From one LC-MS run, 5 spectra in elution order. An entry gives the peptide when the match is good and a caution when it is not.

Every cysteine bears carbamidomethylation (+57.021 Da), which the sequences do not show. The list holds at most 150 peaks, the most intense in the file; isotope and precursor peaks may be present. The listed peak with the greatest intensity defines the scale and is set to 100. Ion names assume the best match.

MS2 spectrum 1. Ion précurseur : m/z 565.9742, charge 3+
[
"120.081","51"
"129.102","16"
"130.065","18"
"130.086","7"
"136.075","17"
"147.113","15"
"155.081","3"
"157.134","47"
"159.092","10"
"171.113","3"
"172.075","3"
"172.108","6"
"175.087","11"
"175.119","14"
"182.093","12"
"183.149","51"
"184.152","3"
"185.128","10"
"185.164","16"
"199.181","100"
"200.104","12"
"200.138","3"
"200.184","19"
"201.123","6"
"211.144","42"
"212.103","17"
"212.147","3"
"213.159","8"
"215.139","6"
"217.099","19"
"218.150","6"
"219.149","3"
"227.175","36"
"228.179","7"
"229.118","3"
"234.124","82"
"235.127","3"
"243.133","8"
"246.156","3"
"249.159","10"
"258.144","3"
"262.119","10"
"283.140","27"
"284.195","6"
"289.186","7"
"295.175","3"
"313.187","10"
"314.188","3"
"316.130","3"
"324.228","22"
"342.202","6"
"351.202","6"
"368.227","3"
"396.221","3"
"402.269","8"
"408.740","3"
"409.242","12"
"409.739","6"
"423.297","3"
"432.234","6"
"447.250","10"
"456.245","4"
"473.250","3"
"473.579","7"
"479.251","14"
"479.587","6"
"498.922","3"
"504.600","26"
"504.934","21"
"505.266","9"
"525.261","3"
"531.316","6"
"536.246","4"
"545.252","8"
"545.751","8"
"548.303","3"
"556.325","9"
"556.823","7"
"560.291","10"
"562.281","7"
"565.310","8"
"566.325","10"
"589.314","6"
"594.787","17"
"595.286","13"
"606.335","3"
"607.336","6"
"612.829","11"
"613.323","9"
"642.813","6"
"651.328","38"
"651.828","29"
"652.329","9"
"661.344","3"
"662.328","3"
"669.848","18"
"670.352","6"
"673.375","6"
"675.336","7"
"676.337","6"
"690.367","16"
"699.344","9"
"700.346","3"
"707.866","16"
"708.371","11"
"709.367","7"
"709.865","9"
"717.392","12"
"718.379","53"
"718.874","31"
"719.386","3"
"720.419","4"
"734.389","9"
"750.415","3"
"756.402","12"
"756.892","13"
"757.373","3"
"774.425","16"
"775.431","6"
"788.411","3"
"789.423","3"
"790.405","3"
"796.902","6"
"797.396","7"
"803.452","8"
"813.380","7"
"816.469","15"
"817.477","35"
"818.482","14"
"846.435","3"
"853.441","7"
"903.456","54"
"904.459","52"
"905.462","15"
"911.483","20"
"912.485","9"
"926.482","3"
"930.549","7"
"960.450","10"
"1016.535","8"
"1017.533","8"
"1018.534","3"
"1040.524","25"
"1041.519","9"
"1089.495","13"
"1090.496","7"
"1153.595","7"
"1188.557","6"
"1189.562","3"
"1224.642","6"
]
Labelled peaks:
* 147.113 = y(1) +K
* 447.250 = y(4) +TAQ
* 562.281 = y(5) +D
* 699.344 = y(6) +H
* 813.380 = y(7) +N
* 960.450 = y(8) +F
* 1089.495 = y(9) +E
* 545.252 = y(9)++
* 1188.557 = y(10) +V
* 594.787 = y(10)++
* 651.328 = y(11)++ +L
* 707.866 = y(12)++ +L
* 756.402 = y(13)++ +P
* 504.600 = y(13)+++
* 185.128 = b(2) +AL
* 129.102 = y(1)-H2O
* 130.086 = y(1)-NH3
* 258.144 = y(2)-NH3
* 536.246 = y(9)-H2O++
* 642.813 = y(11)-NH3++
* 157.134 = a(2)
* 560.291 = prec-NH3+++
* 324.228 = int LPL
* 342.202 = int LVE
* 423.297 = int PLLV
* 120.081 = immonium F
* 504.934 = y(13)+++ 13C
* 505.266 = y(13)+++ 13C2
* 545.751 = y(9)++ 13C
* 595.286 = y(10)++ 13C
* 651.828 = y(11)++ 13C
* 652.329 = y(11)++ 13C2
* 700.346 = y(6) 13C
* 708.371 = y(12)++ 13C
* 1090.496 = y(9) 13C
* 1189.562 = y(10) 13C
Best match: ALPLLVEFNHDTAQK
Assignment confidence: probable, 95%
Molecular formula: C77H122N20O23 | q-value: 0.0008 | Precursor neutral mass: 1694.901 Da | Peptide ends: one end was not made by the enzyme

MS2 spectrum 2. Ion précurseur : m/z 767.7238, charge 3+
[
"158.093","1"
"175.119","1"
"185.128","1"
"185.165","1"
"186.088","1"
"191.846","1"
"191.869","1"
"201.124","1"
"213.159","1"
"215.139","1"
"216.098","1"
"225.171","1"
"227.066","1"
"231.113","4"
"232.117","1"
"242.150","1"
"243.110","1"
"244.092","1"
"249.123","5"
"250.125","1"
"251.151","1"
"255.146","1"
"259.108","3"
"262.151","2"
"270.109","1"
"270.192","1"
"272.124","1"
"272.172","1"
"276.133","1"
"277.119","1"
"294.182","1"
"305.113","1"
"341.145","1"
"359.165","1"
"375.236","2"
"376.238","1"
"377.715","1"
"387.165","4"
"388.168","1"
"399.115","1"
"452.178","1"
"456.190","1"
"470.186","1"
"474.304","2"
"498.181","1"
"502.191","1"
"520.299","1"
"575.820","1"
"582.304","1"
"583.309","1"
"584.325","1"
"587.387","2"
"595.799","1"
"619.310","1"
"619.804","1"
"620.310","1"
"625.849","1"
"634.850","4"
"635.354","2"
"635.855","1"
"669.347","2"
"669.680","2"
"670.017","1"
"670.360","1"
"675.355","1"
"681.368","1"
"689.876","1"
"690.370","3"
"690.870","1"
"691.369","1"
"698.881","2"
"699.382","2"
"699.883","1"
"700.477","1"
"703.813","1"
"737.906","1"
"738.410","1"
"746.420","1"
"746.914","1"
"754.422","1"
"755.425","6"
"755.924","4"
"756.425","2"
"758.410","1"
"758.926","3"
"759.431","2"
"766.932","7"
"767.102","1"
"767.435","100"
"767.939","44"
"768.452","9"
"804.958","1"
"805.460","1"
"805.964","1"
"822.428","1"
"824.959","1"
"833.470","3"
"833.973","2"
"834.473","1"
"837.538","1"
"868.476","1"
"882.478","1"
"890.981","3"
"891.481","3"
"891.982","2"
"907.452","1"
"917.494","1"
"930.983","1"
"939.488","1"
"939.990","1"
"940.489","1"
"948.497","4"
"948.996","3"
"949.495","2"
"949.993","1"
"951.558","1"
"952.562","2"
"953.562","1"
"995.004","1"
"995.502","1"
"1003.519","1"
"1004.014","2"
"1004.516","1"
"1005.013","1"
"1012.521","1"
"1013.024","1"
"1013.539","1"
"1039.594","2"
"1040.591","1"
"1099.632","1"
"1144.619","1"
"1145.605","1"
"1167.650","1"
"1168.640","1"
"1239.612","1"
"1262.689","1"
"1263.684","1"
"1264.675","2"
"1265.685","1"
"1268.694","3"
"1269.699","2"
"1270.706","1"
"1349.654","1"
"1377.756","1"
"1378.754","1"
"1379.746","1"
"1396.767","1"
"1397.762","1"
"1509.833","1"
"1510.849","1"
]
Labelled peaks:
* 175.119 = y(1) +R
* 262.151 = y(2) +S
* 375.236 = y(3) +I
* 474.304 = y(4) +V
* 587.387 = y(5) +L
* 700.477 = y(6) +L
* 837.538 = y(7) +H
* 952.562 = y(8) +D
* 1039.594 = y(9) +S
* 520.299 = y(9)++
* 1167.650 = y(10) +Q
* 584.325 = y(10)++
* 1268.694 = y(11) +T
* 634.850 = y(11)++
* 1396.767 = y(12) +Q
* 698.881 = y(12)++
* 1509.833 = y(13) +L
* 755.425 = y(13)++
* 804.958 = y(14)++ +V
* 833.470 = y(15)++ +G
* 890.981 = y(16)++ +N[+0.9840]
* 948.497 = y(17)++ +D
* 1012.521 = y(18)++ +Q
* 675.355 = y(18)+++
* 277.119 = b(2) +EF
* 158.093 = y(1)-NH3
* 575.820 = y(10)-NH3++
* 625.849 = y(11)-H2O++
* 1379.746 = y(12)-NH3
* 689.876 = y(12)-H2O++
* 690.370 = y(12)-NH3++
* 746.420 = y(13)-H2O++
* 824.959 = y(15)-NH3++
* 882.478 = y(16)-NH3++
* 939.488 = y(17)-H2O++
* 939.990 = y(17)-NH3++
* 1003.519 = y(18)-H2O++
* 1004.014 = y(18)-NH3++
* 259.108 = b(2)-H2O
* 387.165 = b(3)-H2O
* 502.191 = b(4)-H2O
* 249.123 = a(2)
* 185.165 = int VL-CO
* 201.124 = int IS
* 213.159 = int VL
* 216.098 = int QS
* 242.150 = int LQ
* 244.092 = int QD
* 251.151 = int HL
* 272.124 = int N[+0.9840]GV
* 276.133 = int FQ
* 250.125 = a(2) 13C
* 376.238 = y(3) 13C
* 388.168 = b(3)-H2O 13C
* 635.354 = y(11)++ 13C
* 635.855 = y(11)++ 13C2
* 690.870 = y(12)-NH3++ 13C
* 691.369 = y(12)-NH3++ 13C2
* 699.382 = y(12)++ 13C
* 699.883 = y(12)++ 13C2
* 755.924 = y(13)++ 13C
* 756.425 = y(13)++ 13C2
* 805.460 = y(14)++ 13C
* 805.964 = y(14)++ 13C2
* 833.973 = y(15)++ 13C
* 834.473 = y(15)++ 13C2
* 891.481 = y(16)++ 13C
* 891.982 = y(16)++ 13C2
* 940.489 = y(17)-NH3++ 13C
* 948.996 = y(17)++ 13C
* 949.495 = y(17)++ 13C2
* 949.993 = y(17)++ 13C3
* 953.562 = y(8) 13C
* 1004.516 = y(18)-NH3++ 13C
* 1005.013 = y(18)-NH3++ 13C2
* 1013.024 = y(18)++ 13C
* 1040.591 = y(9) 13C
* 1269.699 = y(11) 13C
* 1270.706 = y(11) 13C2
* 1397.762 = y(12) 13C
* 1510.849 = y(13) 13C
Best match: EFQDN[+0.9840]GVLQTQSDHLLVISR selected as M+1
Assignment confidence: probable, 90%
Molecular formula: C99H158N28O35 | Precursor neutral mass: 2300.150 Da (M+1 peak)

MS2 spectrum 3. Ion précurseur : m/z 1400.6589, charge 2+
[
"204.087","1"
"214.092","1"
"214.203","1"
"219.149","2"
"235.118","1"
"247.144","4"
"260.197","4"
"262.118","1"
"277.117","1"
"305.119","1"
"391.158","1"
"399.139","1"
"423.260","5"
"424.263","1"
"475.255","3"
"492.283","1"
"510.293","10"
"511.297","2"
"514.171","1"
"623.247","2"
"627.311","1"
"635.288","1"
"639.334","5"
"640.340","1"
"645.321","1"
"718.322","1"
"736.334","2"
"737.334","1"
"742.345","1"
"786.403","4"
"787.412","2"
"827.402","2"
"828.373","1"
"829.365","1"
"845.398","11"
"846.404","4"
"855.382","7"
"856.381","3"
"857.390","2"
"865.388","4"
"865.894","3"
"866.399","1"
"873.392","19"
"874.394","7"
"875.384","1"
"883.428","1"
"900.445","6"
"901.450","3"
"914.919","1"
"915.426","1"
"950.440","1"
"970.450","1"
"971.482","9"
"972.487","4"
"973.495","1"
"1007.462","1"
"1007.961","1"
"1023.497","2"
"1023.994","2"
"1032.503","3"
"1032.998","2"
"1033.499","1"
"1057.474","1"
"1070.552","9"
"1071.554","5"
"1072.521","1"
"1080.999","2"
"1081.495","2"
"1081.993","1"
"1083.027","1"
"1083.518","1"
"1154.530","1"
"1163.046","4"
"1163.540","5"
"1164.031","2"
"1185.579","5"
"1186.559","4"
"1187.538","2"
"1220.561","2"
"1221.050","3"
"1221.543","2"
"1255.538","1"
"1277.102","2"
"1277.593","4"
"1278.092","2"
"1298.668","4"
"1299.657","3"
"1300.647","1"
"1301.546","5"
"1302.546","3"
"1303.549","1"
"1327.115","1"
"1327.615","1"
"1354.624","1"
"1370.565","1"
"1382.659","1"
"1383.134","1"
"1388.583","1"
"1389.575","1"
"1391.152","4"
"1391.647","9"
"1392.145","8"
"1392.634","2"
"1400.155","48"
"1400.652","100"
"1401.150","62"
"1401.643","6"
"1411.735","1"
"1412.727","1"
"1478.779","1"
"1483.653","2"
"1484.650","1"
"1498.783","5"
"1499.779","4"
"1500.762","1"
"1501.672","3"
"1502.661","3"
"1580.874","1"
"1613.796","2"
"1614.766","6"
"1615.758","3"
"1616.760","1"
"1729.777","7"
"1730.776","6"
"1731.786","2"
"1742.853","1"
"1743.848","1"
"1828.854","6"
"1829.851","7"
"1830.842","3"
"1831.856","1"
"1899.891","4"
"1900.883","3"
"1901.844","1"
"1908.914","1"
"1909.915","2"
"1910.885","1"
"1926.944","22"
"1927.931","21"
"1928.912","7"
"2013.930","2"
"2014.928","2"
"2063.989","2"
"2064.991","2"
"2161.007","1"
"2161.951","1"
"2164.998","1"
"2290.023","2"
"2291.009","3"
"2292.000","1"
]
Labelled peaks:
* 260.197 = y(2) +LK
* 423.260 = y(3) +Y
* 510.293 = y(4) +S
* 639.334 = y(5) +E
* 786.403 = y(6) +F
* 900.445 = y(7) +N
* 971.482 = y(8) +A
* 1070.552 = y(9) +V
* 1185.579 = y(10) +D
* 1298.668 = y(11) +L
* 1411.735 = y(12) +I
* 1498.783 = y(13) +S
* 1613.796 = y(14) +D
* 1742.853 = y(15) +E
* 1926.944 = y(17) +PS
* 2063.989 = y(18) +H
* 1032.503 = y(18)++
* 1083.027 = y(19)++ +T
* 1163.046 = y(20)++ +C
* 1220.561 = y(21)++ +D
* 1277.102 = y(22)++ +I
* 247.144 = b(2) +FV
* 475.255 = b(4) +ID
* 635.288 = b(5) +C
* 736.334 = b(6) +T
* 873.392 = b(7) +H
* 970.450 = b(8) +P
* 1057.474 = b(9) +S
* 1301.546 = b(11) +ED
* 1388.583 = b(12) +S
* 1501.672 = b(13) +I
* 1614.766 = b(14) +L
* 1729.777 = b(15) +D
* 865.388 = b(15)++
* 1828.854 = b(16) +V
* 914.919 = b(16)++
* 1899.891 = b(17) +A
* 950.440 = b(17)++
* 2013.930 = b(18) +N
* 1007.462 = b(18)++
* 2161.007 = b(19) +F
* 1080.999 = b(19)++
* 2290.023 = b(20) +E
* 1327.115 = b(23)++ +SYL
* 492.283 = y(4)-H2O
* 883.428 = y(7)-NH3
* 1908.914 = y(17)-H2O
* 1909.915 = y(17)-NH3
* 1023.497 = y(18)-H2O++
* 1154.530 = y(20)-NH3++
* 718.322 = b(6)-H2O
* 855.382 = b(7)-H2O
* 1370.565 = b(12)-H2O
* 1483.653 = b(13)-H2O
* 219.149 = a(2)
* 845.398 = a(7)
* 1391.152 = prec-H2O++
* 1391.647 = prec-NH3++
* 1400.155 = prec++
* 235.118 = int HP
* 262.118 = int NF
* 277.117 = int FE
* 391.158 = int NFE
* 514.171 = int DCTH
* 424.263 = y(3) 13C
* 511.297 = y(4) 13C
* 640.340 = y(5) 13C
* 737.334 = b(6) 13C
* 787.412 = y(6) 13C
* 846.404 = a(7) 13C
* 856.381 = b(7)-H2O 13C
* 857.390 = b(7)-H2O 13C2
* 865.894 = b(15)++ 13C
* 866.399 = b(15)++ 13C2
* 874.394 = b(7) 13C
* 901.450 = y(7) 13C
* 915.426 = b(16)++ 13C
* 972.487 = y(8) 13C
* 973.495 = y(8) 13C2
* 1007.961 = b(18)++ 13C
* 1023.994 = y(18)-H2O++ 13C
* 1032.998 = y(18)++ 13C
* 1033.499 = y(18)++ 13C2
* 1071.554 = y(9) 13C
* 1081.495 = b(19)++ 13C
* 1081.993 = b(19)++ 13C2
* 1163.540 = y(20)++ 13C
* 1277.593 = y(22)++ 13C
* 1278.092 = y(22)++ 13C2
* 1302.546 = b(11) 13C
* 1303.549 = b(11) 13C2
* 1327.615 = b(23)++ 13C
* 1389.575 = b(12) 13C
* 1392.145 = prec-NH3++ 13C
* 1400.652 = prec++ 13C
* 1401.150 = prec++ 13C2
* 1401.643 = prec++ 13C3
* 1412.727 = y(12) 13C
* 1484.650 = b(13)-H2O 13C
* 1499.779 = y(13) 13C
* 1615.758 = b(14) 13C
* 1616.760 = b(14) 13C2
* 1730.776 = b(15) 13C
* 1731.786 = b(15) 13C2
* 1743.848 = y(15) 13C
* 1829.851 = b(16) 13C
* 1830.842 = b(16) 13C2
* 1831.856 = b(16) 13C3
* 1900.883 = b(17) 13C
* 1927.931 = y(17) 13C
* 2014.928 = b(18) 13C
* 2064.991 = y(18) 13C
* 2291.009 = b(20) 13C
* 2292.000 = b(20) 13C2
Best match: FVIDCTHPSEDSILDVANFESYLK selected as M+1
Assignment confidence: secure, 99%
Molecular formula: C125H187N29O42S | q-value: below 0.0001 | Precursor neutral mass: 2799.303 Da (M+1 peak)

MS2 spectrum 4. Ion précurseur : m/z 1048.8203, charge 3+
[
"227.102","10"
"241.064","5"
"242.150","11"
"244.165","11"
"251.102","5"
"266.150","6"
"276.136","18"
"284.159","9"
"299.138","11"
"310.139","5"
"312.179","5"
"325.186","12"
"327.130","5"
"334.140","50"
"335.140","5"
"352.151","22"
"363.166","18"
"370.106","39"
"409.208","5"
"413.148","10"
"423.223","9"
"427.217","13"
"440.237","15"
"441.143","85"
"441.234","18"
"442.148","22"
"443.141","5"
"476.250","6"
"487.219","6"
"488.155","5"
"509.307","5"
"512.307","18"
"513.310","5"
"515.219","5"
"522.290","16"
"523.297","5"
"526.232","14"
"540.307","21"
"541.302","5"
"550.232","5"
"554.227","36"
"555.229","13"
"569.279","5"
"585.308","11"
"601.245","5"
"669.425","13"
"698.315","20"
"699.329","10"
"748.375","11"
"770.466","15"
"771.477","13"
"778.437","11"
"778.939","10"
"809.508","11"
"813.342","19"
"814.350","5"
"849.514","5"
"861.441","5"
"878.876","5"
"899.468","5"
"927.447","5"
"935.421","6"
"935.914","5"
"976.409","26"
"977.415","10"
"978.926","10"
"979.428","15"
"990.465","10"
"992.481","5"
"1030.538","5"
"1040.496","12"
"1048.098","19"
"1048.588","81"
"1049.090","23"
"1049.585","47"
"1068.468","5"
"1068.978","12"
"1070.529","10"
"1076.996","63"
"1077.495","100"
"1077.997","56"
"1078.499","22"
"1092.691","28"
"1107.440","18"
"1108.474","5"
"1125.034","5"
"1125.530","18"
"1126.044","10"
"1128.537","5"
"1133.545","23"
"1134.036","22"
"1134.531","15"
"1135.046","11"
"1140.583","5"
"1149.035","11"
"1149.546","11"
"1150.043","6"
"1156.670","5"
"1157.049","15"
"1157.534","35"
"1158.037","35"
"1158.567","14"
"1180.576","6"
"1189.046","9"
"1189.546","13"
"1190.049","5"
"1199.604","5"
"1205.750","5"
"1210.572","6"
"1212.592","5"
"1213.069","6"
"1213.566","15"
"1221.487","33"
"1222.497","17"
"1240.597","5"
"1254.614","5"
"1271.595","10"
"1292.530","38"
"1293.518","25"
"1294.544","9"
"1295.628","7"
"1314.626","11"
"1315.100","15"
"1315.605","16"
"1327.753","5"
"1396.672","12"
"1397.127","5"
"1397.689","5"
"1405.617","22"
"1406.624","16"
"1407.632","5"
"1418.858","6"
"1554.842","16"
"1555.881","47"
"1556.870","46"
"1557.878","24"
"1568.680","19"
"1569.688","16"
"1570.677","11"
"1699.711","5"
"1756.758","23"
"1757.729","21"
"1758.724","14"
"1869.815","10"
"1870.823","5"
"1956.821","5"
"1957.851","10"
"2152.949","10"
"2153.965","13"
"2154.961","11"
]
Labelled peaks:
* 312.179 = y(2) +HR
* 440.237 = y(3) +Q
* 569.279 = y(4) +E
* 698.315 = y(5) +E
* 813.342 = y(6) +D
* 976.409 = y(7) +Y
* 1107.440 = y(8) +M
* 554.227 = y(8)++
* 1221.487 = y(9) +N
* 1292.530 = y(10) +A
* 1405.617 = y(11) +L
* 1568.680 = y(12) +Y
* 1699.711 = y(13) +M
* 1756.758 = y(14) +G
* 878.876 = y(14)++
* 1869.815 = y(15) +L
* 935.421 = y(15)++
* 1956.821 = y(16) +S
* 978.926 = y(16)++
* 2152.949 = y(18) +PV
* 1076.996 = y(18)++
* 1133.545 = y(19)++ +L
* 1314.626 = y(22)++ +SFQ
* 352.151 = b(3) +TSY
* 515.219 = b(4) +Y
* 990.465 = b(8)
* 276.136 = y(4)-H2O++
* 1068.468 = y(18)-NH3++
* 1125.034 = y(19)-NH3++
* 1189.046 = y(20)-NH3++
* 334.140 = b(3)-H2O
* 487.219 = a(4)
* 266.150 = int PVS-H2O
* 284.159 = int PVS
* 363.166 = int SFQ
* 476.250 = int SFQL
* 526.232 = int YSFQ
* 585.308 = int PVSLGM
* 335.140 = b(3)-H2O 13C
* 814.350 = y(6) 13C
* 977.415 = y(7) 13C
* 979.428 = y(16)++ 13C
* 1068.978 = y(18)-NH3++ 13C
* 1077.495 = y(18)++ 13C
* 1077.997 = y(18)++ 13C2
* 1078.499 = y(18)++ 13C3
* 1125.530 = y(19)-NH3++ 13C
* 1189.546 = y(20)-NH3++ 13C
* 1190.049 = y(20)-NH3++ 13C2
* 1222.497 = y(9) 13C
* 1406.624 = y(11) 13C
* 1407.632 = y(11) 13C2
* 1569.688 = y(12) 13C
* 1870.823 = y(15) 13C
* 2153.965 = y(18) 13C
* 2154.961 = y(18) 13C2
Best match: TSYYSFQLPVSLGMYLANMYDEEQHR selected as M+2
Assignment confidence: secure, 98%
Molecular formula: C141H204N34O44S2 | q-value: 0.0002 | Precursor neutral mass: 3143.439 Da (M+2 peak)

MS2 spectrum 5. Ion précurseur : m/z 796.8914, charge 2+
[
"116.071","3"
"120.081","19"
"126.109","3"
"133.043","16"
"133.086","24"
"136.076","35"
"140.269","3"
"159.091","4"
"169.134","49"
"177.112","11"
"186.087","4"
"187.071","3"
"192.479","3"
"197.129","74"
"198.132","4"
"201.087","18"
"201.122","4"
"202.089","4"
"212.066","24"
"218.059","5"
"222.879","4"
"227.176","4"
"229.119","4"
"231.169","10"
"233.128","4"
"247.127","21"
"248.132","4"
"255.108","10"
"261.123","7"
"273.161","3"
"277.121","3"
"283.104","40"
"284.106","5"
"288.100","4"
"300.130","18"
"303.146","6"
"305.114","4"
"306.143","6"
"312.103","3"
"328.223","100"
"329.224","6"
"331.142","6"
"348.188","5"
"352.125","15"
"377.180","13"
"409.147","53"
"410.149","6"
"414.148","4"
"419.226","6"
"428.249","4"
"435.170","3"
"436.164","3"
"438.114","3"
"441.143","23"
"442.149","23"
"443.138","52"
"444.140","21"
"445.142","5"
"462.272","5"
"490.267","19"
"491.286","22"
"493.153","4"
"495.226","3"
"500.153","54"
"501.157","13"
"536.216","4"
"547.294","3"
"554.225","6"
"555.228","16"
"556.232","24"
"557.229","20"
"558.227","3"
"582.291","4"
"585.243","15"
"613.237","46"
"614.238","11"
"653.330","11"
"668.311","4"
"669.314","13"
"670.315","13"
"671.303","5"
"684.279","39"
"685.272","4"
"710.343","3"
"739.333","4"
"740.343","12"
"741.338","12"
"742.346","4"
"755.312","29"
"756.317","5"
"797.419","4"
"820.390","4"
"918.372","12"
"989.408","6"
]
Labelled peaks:
* 231.169 = y(2) +VL
* 328.223 = y(3) +P
* 491.286 = y(4) +Y
* 212.066 = b(2) +N[-17.0265]N
* 283.104 = b(3) +A
* 443.138 = b(4) +C
* 500.153 = b(5) +G
* 613.237 = b(6) +I
* 684.279 = b(7) +A
* 755.312 = b(8) +A
* 918.372 = b(9) +Y
* 989.408 = b(10) +A
* 255.108 = a(3)
* 585.243 = a(6)
* 169.134 = int PV-CO
* 186.087 = int NA
* 197.129 = int PV
* 218.059 = int CG
* 233.128 = int YP-CO
* 261.123 = int YP
* 306.143 = int AAY
* 331.142 = int CGI
* 348.188 = int YAL
* 377.180 = int AAYA
* 419.226 = int IAAY
* 133.043 = immonium C(cam)
* 136.076 = immonium Y
* 198.132 = int PV 13C
* 284.106 = b(3) 13C
* 329.224 = y(3) 13C
* 444.140 = b(4) 13C
* 445.142 = b(4) 13C2
* 501.157 = b(5) 13C
* 614.238 = b(6) 13C
* 756.317 = b(8) 13C
Best match: N[-17.0265]NACGIAAYALYPVL
Assignment confidence: outside chance, 35%
Could also be: NN[-17.0265]ACGIAAYALYPVL (outside chance, 35%); none of these (outside chance, 30%)
Precursor neutral mass: 1591.768 Da

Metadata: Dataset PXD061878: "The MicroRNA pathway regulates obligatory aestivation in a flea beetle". The biological source of the sample is Psylliodes chrysocephalus. Sample conditions: material: whole body, adult females (pool of 4). Proteolysis was carried out with trypsin. The instrument was Q Exactive, and the fragmentation method was HCD.